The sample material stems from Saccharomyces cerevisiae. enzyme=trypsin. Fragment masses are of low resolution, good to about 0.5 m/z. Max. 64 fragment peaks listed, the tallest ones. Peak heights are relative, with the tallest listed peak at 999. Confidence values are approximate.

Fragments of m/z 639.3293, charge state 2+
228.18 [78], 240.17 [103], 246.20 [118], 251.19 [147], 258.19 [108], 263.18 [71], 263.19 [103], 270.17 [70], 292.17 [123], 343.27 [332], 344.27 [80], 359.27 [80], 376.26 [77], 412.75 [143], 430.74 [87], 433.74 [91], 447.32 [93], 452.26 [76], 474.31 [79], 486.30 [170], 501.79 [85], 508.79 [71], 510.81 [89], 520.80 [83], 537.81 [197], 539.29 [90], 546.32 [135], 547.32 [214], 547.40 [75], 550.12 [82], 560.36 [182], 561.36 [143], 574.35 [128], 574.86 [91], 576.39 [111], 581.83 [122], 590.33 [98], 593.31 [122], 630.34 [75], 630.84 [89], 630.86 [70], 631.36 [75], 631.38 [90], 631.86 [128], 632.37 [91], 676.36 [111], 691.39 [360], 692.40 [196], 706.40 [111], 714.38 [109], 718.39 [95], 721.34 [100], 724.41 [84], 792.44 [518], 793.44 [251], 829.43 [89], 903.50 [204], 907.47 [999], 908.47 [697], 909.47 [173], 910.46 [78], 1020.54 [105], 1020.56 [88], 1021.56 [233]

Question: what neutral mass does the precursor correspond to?
1276.644 Da = 2 × (m/z − 1.00728).

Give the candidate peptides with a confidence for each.
VSAIDTMNSIAR
Confidence in the match: high

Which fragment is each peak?
228.18,y2-H2O
240.17,b3-H2O
246.20,y2
258.19,b3
343.27,a4
359.27,y3
486.30,b5
510.81,y9^2
546.32,y10^2
560.36,y5
630.34,prec-H2O^2
691.39,y6
692.40,y6 iso1
718.39,b7
792.44,y7
793.44,y7 iso1
907.47,y8
908.47,y8 iso1
1020.54,y9

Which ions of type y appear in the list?
y2, y3, y5, y6, y7, y8, y9 and y10.

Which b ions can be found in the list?
b3, b5 and b7.

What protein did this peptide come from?
V-type proton ATPase subunit B (VMA2, P16140), residues 155 to 166.

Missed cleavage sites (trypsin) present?
No missed cleavages.